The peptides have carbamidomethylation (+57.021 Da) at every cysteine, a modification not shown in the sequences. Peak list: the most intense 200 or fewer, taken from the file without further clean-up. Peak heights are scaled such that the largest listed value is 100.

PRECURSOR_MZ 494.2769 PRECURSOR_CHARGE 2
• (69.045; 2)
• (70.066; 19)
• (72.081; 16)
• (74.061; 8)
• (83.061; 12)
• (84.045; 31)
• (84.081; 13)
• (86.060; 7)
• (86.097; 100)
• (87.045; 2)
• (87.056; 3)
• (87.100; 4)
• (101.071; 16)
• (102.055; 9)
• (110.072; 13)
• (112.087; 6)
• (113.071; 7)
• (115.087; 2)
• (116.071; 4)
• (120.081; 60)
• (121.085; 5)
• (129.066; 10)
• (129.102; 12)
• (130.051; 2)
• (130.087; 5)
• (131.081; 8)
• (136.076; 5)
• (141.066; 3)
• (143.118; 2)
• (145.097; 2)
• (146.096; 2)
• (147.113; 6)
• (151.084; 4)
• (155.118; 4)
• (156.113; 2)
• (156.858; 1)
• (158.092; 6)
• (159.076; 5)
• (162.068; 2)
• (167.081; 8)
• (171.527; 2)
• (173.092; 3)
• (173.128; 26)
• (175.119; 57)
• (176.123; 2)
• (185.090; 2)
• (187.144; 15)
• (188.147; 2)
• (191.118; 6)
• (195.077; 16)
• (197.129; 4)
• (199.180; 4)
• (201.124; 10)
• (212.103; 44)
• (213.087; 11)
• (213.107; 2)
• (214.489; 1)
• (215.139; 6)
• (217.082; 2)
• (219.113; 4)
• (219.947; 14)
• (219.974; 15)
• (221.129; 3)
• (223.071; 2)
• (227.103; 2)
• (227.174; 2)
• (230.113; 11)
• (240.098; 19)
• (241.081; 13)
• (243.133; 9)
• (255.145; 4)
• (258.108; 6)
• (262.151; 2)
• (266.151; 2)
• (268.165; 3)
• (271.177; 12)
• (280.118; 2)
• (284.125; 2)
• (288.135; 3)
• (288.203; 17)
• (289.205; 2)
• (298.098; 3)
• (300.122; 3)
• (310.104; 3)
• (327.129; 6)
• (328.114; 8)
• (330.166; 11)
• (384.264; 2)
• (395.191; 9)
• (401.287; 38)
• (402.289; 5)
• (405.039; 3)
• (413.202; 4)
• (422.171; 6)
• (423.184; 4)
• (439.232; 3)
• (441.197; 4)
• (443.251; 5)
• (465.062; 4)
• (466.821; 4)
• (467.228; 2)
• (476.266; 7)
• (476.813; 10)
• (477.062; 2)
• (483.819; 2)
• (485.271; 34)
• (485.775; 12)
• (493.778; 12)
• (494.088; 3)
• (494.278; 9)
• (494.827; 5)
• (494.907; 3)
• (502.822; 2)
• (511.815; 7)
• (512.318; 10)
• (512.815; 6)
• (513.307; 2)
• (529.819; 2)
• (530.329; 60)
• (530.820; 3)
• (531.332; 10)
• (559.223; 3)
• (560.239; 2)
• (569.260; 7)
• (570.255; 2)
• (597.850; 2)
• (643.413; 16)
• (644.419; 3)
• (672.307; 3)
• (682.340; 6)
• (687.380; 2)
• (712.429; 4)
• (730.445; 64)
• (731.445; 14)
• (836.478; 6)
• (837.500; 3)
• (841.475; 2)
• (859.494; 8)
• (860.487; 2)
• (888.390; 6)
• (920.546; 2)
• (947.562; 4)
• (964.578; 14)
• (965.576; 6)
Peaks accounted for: y1 +R at 175.12, y2 +I at 288.20, y3 +L at 401.29, y4 +E at 530.33, y5 +L at 643.41, y6 +S at 730.45, y7 +E at 859.49, b2 +QE at 258.11, y1-NH3 at 158.09, y2-NH3 at 271.18, y3-NH3 at 384.26, y4-H2O at 512.32, y4-NH3 at 513.31, y6-H2O at 712.43, y7-H2O at 841.48, b2-H2O at 240.10, b2-NH3 at 241.08, b3-H2O at 327.13, b3-NH3 at 328.11, b4-NH3 at 441.20, b5-H2O at 569.26, b6-H2O at 682.34, a1 at 101.07, a2 at 230.11, prec-H2O 2+ at 485.27, prec 2+ at 494.28, SL-CO internal at 173.13, LI-CO internal at 199.18, SL internal at 201.12, LE-CO internal at 215.14, ES internal at 217.08, LI internal at 227.17, LE internal at 243.13, ESL internal at 330.17, SLEL internal at 443.25, immonium E-H2O at 84.05, immonium L/I at 86.10, immonium E at 102.06, immonium R-NH3 at 112.09, immonium L/I iso1 at 87.10, y1 iso1 at 176.12, y2 iso1 at 289.21, y3 iso1 at 402.29, prec-H2O 2+ iso1 at 485.78, y4 iso1 at 531.33, y5 iso1 at 644.42, y6 iso1 at 731.45
Hits:
1. QESLELIR - confident
Mods: none
Formula: C42H74N12O15
Precursor mass error: -0.4 ppm
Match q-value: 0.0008
Protein match: Complement C3 (C3, Q2UVX4)
Position in protein: 1042-1049
Neutral mass: 986.539 Da
Order not shown by the fragments: none

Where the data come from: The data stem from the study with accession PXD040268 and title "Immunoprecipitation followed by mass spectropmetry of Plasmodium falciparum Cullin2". organism=Plasmodium falciparum 3D7. Conditions of this sample: material: asexual blood-stage parasites (saponin-isolated); extract: anti-HA immunoprecipitate. For digestion, trypsin was used. Acquisition: HCD on Q Exactive HF.